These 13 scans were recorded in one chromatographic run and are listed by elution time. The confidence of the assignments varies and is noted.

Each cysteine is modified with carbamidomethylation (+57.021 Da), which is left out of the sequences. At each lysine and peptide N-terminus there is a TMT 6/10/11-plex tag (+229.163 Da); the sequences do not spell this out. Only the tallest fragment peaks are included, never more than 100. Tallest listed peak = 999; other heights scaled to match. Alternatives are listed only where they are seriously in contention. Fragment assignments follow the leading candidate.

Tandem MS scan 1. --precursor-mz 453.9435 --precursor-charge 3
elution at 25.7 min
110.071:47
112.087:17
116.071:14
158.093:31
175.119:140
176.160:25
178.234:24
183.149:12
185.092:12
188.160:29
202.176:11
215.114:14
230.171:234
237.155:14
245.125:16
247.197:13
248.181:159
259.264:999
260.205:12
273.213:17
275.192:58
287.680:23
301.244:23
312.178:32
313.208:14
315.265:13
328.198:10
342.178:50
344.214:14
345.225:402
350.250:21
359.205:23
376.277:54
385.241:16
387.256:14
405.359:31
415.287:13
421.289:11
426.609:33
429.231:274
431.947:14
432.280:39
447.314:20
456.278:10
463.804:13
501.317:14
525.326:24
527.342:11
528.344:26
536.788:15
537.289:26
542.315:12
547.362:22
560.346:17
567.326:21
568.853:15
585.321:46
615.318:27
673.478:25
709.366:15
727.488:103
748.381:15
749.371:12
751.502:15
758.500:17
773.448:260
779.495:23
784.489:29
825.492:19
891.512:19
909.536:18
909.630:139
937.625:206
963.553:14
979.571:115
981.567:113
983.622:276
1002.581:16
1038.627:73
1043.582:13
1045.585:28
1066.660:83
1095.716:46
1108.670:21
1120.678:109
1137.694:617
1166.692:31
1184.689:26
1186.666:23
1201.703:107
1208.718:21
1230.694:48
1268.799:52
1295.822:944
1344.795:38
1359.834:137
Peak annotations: 175.12: y1 +R | 359.21: y3 +PS | 463.80: y6^2 +KPL | 983.62: y7 +G | 501.32: b5^2 | 158.09: y1-NH3 | 245.13: y2-NH3 | 342.18: y3-NH3 | 727.49: b3-CH4SO | 937.63: b5-CH4SO | 112.09: imm(R-NH3) | 230.17: intact tag
Potential peptides: {"M[+15.9949]GKPLPSR": "toss-up"}

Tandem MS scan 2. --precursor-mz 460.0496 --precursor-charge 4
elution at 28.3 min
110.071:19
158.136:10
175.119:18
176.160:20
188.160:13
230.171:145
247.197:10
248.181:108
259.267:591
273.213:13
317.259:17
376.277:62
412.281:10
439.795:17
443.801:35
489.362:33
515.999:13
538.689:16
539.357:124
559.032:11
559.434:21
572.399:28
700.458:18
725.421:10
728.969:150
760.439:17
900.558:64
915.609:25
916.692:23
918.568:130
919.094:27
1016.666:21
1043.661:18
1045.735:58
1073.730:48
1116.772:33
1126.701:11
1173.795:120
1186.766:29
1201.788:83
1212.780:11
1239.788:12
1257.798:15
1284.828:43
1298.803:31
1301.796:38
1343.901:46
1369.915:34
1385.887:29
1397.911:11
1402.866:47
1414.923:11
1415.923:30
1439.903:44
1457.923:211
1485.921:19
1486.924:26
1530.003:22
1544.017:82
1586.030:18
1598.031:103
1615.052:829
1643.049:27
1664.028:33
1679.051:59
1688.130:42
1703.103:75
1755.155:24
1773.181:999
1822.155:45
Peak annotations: 376.28: y1 +K | 489.36: y2 +L | 1073.73: b3 +KKE | 1201.79: b4 +Q | 572.40: y3-CH4SO | 700.46: y4-CH4SO | 1284.83: b5-CH4SO | 1397.91: b6-CH4SO | 559.43: a1 | 916.69: a2 | 1045.74: a3 | 1173.80: a4 | 919.09: precursor^2 | 230.17: intact tag
Potential peptides: {"KKEQM[+15.9949]LK": "likely"}

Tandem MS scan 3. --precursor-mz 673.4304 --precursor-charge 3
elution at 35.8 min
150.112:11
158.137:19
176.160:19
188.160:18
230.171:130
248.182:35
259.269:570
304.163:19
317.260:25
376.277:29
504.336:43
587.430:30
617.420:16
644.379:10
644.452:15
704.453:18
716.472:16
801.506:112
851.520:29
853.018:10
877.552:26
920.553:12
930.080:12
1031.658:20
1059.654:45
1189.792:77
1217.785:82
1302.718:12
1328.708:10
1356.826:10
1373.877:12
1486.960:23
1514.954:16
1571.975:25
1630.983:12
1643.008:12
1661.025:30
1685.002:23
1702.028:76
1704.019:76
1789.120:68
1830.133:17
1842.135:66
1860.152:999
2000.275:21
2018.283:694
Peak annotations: 376.28: y1 +K | 504.34: y3 +GA | 617.42: y4 +L | 704.45: y5 +S | 801.51: y6 +P | 587.43: b1 +K | 716.47: b2 +E | 1217.79: b5 +SGK | 1514.95: b8 +PSL | 1571.98: b9 +G | 1643.01: b10 +A | 1189.79: a5 | 1486.96: a8 | 2018.28: precursor | 230.17: intact tag
Potential peptides: {"KESGKPSLGAK": "very likely"}
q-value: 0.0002
Protein match: Uncharacterized protein YvlB (yvlB, O34628)

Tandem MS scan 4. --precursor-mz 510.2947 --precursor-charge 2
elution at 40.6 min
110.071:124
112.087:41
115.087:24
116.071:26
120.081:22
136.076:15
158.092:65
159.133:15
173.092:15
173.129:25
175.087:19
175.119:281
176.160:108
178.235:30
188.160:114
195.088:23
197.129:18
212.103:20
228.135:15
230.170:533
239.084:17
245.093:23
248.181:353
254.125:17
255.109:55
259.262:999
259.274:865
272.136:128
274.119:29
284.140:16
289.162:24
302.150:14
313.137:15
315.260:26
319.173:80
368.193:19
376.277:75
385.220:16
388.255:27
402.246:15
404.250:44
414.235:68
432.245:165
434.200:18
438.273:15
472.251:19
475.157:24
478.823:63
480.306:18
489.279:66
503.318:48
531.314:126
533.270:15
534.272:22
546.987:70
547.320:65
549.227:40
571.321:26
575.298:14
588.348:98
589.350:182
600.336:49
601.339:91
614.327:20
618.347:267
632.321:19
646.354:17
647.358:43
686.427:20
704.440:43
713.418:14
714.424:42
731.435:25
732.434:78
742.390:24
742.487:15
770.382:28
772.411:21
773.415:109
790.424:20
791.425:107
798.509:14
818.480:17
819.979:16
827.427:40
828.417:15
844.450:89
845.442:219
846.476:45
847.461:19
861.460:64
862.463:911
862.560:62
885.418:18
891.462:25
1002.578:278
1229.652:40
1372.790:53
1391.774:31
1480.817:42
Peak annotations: 175.12: y1 +R | 289.16: y2 +N | 402.25: y3 +I | 618.35: b4 | 731.44: b5 +I | 158.09: y1-NH3 | 272.14: y2-NH3 | 385.22: y3-NH3 | 302.15: y5-NH3^2 | 600.34: b4-H2O | 713.42: b5-H2O | 112.09: imm(R-NH3) | 230.17: intact tag
Potential peptides: {"VAM[+15.9949]AINR": "toss-up"}

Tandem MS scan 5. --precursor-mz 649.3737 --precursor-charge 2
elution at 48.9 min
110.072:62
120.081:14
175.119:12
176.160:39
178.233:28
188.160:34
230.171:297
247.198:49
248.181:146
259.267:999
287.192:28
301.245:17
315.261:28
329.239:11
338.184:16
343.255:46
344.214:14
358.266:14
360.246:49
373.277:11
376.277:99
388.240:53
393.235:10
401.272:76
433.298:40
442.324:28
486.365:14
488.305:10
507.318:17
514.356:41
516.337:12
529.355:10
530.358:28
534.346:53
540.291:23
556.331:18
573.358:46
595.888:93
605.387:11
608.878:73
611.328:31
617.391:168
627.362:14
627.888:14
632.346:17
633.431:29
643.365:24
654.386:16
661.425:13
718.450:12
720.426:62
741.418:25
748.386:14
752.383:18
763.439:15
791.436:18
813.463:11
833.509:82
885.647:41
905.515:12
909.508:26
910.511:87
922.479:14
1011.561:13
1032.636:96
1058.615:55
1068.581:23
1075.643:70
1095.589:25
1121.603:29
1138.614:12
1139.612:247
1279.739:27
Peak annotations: 376.28: y1 +K | 507.32: y2 +M | 654.39: y3 +F | 741.42: y4 +S | 909.51: y6 +PA | 287.19: b1 +G | 388.24: b2 +T | 556.33: b4 +PA | 643.37: b5 +S | 358.27: y1-H2O | 360.25: a2 | 120.08: imm(F) | 230.17: intact tag | 910.51: y6+i
Potential peptides: {"GTPASFMK isolated at M+1": "very likely"}

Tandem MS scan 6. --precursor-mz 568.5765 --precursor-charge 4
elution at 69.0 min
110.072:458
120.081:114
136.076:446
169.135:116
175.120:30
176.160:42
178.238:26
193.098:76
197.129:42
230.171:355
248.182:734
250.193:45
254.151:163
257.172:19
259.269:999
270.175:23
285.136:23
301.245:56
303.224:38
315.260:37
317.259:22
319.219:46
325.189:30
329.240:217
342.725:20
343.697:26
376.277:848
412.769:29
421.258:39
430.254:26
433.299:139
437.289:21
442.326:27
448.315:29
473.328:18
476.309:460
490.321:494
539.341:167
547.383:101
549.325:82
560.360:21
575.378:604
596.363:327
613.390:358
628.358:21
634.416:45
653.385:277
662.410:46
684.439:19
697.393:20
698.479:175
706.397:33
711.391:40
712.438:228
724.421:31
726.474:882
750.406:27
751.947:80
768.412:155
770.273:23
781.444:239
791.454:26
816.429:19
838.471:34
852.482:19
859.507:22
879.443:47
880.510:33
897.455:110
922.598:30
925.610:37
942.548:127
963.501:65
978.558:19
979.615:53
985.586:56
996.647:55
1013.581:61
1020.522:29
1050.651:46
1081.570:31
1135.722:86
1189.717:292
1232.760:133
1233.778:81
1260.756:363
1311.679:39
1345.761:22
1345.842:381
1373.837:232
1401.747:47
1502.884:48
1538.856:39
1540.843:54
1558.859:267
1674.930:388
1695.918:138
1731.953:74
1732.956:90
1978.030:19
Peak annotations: no ion series assigned
Potential peptides: unidentified
Some peaks fit a peptide that may have been co-isolated: VIGGGLPVGAYGGK [z=3] - 376.28: y1 | 433.30: y2 | 442.33: b2 | 490.32: y3 | 613.39: b5 | 653.39: y4 | 724.42: y5 | 726.47: b6 | 781.44: y6 | 880.51: y7 | 922.60: b8 | 979.62: b9 | 1050.65: b10

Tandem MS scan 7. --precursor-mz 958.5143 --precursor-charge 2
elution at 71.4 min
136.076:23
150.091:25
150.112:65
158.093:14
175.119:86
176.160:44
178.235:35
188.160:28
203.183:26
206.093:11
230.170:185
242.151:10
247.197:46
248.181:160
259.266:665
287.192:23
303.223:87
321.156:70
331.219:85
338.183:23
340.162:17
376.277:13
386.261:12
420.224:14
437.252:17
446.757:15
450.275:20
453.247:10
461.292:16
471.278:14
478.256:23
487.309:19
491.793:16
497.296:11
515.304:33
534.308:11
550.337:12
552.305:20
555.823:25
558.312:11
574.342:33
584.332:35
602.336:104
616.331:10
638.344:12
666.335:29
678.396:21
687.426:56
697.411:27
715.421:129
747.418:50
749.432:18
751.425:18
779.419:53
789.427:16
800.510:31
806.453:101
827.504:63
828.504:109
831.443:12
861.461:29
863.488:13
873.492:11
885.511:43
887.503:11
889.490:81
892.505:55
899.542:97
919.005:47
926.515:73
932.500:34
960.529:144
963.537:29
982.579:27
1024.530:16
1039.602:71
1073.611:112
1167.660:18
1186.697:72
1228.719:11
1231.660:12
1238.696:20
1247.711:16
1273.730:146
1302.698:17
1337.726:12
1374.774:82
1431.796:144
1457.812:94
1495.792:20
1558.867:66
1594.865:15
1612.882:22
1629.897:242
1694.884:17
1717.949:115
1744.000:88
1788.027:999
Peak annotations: 175.12: y1 +R | 338.18: y2 +Y | 437.25: y3 +V | 550.34: y4 +L | 678.40: y6 +GA | 749.43: y7 +A | 806.45: y8 +G | 1024.53: y10 +AM[+15.9949] | 1337.73: y13 +SLL | 331.22: b1 +T | 478.26: b2 +M[+15.9949] | 666.34: b4 +TS | 779.42: b5 +L | 892.51: b6 +L | 963.54: b7 +A | 158.09: y1-NH3 | 321.16: y2-NH3 | 420.22: y3-NH3 | 789.43: y8-NH3 | 889.49: y9-CH4SO | 960.53: y10-CH4SO | 1073.61: y11-CH4SO | 1186.70: y12-CH4SO | 1273.73: y13-CH4SO | 1374.77: y14-CH4SO | 515.30: b3-CH4SO | 602.34: b4-CH4SO | 715.42: b5-CH4SO | 828.50: b6-CH4SO | 899.54: b7-CH4SO | 1231.66: b11-CH4SO | 1302.70: b12-CH4SO | 303.22: a1 | 638.34: a4 | 751.43: a5 | 926.52: precursor-CH4SO^2 | 136.08: imm(Y) | 230.17: intact tag
Potential peptides: {"TM[+15.9949]TSLLAM[+15.9949]GAGALVYR": "very likely"}
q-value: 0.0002
Protein match: Uncharacterized protein YrzQ (yrzQ, C0H461)

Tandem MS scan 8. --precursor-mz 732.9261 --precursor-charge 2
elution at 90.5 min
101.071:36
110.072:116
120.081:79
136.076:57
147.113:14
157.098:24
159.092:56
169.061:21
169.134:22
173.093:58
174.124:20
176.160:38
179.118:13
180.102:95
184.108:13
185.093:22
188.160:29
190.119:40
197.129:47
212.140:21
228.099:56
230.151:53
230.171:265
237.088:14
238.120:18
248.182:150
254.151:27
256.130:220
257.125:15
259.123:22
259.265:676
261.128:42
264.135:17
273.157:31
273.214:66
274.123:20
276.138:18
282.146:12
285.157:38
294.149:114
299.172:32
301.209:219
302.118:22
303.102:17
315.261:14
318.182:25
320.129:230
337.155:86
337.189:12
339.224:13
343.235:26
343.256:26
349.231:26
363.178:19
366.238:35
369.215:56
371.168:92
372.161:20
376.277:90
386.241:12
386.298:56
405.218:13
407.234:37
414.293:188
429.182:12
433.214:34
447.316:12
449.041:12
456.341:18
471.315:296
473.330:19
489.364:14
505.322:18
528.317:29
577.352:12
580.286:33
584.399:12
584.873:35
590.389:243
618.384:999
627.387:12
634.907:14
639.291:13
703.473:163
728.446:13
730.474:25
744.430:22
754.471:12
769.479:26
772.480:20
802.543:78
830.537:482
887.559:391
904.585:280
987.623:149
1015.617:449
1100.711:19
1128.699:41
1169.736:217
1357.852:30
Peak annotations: no ion series assigned
Potential peptides: not identified

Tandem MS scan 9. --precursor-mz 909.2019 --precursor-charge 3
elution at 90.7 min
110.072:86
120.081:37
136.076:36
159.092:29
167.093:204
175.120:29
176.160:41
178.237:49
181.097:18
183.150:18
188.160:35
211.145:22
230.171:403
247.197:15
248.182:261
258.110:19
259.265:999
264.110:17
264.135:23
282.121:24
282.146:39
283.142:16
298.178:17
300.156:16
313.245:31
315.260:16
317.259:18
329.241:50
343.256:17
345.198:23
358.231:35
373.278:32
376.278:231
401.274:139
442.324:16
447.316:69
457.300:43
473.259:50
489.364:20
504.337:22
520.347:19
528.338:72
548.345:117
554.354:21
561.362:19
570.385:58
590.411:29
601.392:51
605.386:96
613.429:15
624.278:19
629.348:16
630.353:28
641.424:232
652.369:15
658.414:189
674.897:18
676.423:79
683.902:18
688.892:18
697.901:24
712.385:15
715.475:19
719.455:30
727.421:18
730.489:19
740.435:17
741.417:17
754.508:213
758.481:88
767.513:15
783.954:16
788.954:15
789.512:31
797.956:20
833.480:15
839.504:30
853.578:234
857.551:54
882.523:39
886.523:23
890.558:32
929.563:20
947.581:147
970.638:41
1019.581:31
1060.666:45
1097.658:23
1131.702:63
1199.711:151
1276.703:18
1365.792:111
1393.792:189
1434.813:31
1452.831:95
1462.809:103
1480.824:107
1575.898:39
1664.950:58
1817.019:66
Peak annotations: no ion series assigned
Potential peptides: no reliable match

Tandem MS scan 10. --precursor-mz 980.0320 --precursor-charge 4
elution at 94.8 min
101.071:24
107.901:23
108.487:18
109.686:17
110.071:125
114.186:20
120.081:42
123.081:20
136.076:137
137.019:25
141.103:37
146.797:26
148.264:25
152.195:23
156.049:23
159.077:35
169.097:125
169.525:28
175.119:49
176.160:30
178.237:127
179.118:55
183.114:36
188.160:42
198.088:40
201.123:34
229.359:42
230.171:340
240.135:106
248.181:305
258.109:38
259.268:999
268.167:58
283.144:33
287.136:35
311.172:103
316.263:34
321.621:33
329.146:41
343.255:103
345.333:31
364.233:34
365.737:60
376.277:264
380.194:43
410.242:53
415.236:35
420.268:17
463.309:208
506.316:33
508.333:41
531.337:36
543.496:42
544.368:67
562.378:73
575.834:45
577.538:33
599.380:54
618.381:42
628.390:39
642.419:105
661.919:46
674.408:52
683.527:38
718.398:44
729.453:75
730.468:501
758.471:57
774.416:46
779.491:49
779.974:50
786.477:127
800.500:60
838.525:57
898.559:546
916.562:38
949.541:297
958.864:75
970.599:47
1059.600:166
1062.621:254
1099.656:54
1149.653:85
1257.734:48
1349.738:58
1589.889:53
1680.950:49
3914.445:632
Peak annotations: 376.28: y1 +K | 463.31: y2 +S | 562.38: y3 +V | 730.47: y5 +PA | 365.74: y5^2 | 343.26: b1 +I | 642.42: b3 +WL | 729.45: b4 +S | 786.48: b5 +G | 949.54: b6 +Y | 1062.62: b7 +L | 1149.65: b8 +S | 544.37: y3-H2O | 240.14: int APA | 268.17: int VAP | 287.14: int SAQ | 311.17: int APAA | 329.15: int AQE | 410.24: int PAAAV | 101.07: imm(Q) | 136.08: imm(Y) | 230.17: intact tag
Potential peptides: {"IWLSGYLSAQSVSAQETAGAPAAAVSAEAVAPAVSK": "very likely"}
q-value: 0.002
Protein match: assimilatory sulfite reductase (NADPH) (cysJ, A0AAQ3IJG6)

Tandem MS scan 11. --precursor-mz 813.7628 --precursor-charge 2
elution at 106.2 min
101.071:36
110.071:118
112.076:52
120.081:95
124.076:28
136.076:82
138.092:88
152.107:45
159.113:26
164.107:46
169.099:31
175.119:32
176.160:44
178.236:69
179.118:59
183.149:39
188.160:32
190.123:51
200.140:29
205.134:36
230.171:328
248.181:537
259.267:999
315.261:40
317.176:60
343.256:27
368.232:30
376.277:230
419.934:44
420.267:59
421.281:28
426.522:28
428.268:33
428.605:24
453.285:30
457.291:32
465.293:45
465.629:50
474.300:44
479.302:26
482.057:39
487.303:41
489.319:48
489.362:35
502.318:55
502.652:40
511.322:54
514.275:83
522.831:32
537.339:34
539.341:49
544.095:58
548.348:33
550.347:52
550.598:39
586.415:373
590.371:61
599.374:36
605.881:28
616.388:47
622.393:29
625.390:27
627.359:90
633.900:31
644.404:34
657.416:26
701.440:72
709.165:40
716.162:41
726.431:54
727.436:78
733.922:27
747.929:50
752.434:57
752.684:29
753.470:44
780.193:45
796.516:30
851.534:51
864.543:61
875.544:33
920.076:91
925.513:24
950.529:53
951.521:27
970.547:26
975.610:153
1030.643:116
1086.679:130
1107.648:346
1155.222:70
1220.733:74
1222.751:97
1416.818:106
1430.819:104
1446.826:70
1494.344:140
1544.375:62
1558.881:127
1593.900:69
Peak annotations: no ion series assigned
Potential peptides: unidentified

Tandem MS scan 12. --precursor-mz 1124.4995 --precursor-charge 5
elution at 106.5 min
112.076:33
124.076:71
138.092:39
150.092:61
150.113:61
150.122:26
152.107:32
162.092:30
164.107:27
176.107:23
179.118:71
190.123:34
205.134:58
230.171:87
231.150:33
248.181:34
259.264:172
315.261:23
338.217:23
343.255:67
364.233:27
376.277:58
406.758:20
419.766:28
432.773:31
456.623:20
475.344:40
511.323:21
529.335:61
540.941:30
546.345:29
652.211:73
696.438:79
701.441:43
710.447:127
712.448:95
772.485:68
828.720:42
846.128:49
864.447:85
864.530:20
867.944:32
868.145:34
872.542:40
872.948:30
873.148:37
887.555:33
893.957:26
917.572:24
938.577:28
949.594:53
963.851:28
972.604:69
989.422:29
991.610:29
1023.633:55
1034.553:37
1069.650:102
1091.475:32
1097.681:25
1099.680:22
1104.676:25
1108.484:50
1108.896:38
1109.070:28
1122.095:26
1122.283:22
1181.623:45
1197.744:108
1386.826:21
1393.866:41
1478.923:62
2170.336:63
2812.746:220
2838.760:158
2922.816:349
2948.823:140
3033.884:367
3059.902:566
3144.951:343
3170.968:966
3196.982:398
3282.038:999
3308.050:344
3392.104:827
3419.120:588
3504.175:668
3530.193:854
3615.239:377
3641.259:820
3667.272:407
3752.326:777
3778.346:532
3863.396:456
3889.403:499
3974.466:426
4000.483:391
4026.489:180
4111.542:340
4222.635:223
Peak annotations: no ion series assigned
Potential peptides: no reliable match

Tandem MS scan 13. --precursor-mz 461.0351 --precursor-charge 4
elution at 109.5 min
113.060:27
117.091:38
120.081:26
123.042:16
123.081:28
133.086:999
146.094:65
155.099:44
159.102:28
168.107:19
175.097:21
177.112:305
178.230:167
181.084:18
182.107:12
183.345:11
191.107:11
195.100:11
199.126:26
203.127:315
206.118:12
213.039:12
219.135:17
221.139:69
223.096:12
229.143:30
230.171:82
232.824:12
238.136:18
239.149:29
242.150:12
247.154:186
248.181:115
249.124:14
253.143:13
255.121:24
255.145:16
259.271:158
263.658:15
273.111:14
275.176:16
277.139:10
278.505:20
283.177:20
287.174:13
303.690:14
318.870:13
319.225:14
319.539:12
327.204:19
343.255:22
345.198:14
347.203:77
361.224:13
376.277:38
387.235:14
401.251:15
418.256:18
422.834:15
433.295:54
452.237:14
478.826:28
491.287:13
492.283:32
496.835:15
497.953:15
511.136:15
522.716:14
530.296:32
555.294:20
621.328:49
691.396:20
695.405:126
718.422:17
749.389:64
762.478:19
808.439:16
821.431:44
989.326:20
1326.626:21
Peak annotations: no ion series assigned
Potential peptides: unknown

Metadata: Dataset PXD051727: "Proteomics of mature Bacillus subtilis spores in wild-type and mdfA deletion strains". The sample derives from Bacillus subtilis PY79. Experimental condition: strain: PY79; material: mature spores; extract: high pH reversed-phase peptide fraction; fraction: 7. The digesting enzyme was trypsin. The mass spectrometer used for acquisition was Orbitrap Fusion.